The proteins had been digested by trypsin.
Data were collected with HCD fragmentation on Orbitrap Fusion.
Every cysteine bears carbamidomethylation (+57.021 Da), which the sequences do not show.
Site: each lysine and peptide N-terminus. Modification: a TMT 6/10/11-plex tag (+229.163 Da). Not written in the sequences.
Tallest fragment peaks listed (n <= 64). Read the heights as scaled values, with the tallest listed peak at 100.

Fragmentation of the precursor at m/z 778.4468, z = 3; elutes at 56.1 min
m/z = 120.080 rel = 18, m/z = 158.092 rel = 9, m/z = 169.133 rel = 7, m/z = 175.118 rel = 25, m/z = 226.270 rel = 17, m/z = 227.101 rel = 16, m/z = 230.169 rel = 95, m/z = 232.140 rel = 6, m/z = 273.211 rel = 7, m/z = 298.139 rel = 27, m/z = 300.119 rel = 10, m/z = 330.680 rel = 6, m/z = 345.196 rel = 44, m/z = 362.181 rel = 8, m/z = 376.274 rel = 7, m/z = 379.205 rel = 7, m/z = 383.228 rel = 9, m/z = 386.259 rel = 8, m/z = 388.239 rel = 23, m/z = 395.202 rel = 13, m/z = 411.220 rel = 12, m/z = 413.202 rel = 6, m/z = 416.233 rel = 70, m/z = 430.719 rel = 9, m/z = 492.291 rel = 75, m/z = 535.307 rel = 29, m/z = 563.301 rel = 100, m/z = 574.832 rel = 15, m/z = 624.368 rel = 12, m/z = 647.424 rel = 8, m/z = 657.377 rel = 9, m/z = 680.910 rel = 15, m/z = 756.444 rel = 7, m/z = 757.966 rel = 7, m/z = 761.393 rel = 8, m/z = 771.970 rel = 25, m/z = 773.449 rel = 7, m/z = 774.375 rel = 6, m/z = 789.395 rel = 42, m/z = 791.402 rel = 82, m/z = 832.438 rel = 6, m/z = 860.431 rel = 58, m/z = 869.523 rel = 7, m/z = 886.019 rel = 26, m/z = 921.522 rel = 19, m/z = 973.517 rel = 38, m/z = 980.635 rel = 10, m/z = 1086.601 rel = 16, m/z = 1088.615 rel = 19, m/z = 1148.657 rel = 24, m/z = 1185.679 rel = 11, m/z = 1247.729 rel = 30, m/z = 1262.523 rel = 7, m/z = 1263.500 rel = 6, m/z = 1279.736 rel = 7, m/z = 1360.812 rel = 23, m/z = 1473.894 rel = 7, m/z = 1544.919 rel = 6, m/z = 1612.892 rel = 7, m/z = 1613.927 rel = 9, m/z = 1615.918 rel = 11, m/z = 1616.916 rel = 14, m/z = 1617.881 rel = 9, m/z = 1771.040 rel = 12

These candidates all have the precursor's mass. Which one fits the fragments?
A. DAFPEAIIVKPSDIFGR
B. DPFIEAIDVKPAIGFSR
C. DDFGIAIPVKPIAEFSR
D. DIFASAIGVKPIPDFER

A, which is DAFPEAIIVKPSDIFGR.

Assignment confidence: 0.99
Ion assignments: 563.30 b3, 230.17 cleaved tag, 791.40 y7, 492.29 y4, 416.23 b2, 860.43 b6, 345.20 b1, 789.40 b5, 973.52 b7, 1247.73 y9, 535.31 a3, 298.14 internal PEA, 886.02 y14++, 175.12 y1, 771.97 b10++, 1148.66 y8, 1360.81 y10, 388.24 a2, 921.52 b13++, 120.08 F immonium, 1086.60 b8, 227.10 internal PE, 680.91 y10++, 574.83 y8++, 411.22 internal PEAI, 1771.04 y14, 624.37 y9++, 1185.68 b9, 300.12 internal PSD, 158.09 y1-NH3, 657.38 internal KPSD, 362.18 y3-NH3, 1473.89 y11, 379.21 y3, 232.14 y2, 774.38 y7-NH3, 1544.92 y12, 413.20 internal PSDI, 832.44 a6